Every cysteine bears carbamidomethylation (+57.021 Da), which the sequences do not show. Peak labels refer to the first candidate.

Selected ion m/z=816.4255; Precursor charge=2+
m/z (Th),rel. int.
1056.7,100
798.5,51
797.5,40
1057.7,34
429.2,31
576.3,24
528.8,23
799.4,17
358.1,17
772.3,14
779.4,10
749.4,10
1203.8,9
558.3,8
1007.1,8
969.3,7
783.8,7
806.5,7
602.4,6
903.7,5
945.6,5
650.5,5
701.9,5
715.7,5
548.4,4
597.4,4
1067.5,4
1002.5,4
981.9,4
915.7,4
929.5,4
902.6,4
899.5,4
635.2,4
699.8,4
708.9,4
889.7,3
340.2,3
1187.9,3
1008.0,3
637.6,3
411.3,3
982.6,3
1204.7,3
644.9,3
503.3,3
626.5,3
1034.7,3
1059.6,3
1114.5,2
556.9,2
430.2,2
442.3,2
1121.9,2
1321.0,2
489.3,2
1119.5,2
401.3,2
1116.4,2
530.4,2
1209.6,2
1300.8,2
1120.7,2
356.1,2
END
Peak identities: 340.2 b3-H2O | 358.1 b3 | 401.3 a4 | 411.3 b4-H2O | 429.2 b4 | 430.2 b4 M+1 | 503.3 y5 | 528.8 y10²⁺ | 548.4 a5 | 558.3 b5-H2O | 576.3 b5 | 602.4 y11²⁺ | 650.5 y6 | 749.4 y7 | 1056.7 y10 | 1057.7 y10 M+1 | 1203.8 y11 | 1204.7 y11 M+1
ID: (fo)-TLDAFPPIVFAGEAR, very low
Measured neutral mass: 1630.836 Da

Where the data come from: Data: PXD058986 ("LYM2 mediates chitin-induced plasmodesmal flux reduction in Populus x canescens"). The biological source of the sample is Populus tremula x Populus alba. Sample details: strain: INRA 717-1B4; material: leaf; extract: chitin bead affinity pull-down, SDS-PAGE gel slice in-gel tryptic digest. Proteolysis: trypsin. Acquisition was done on LTQ Orbitrap Velos. The fragment scans are low resolution (about ±0.5 m/z).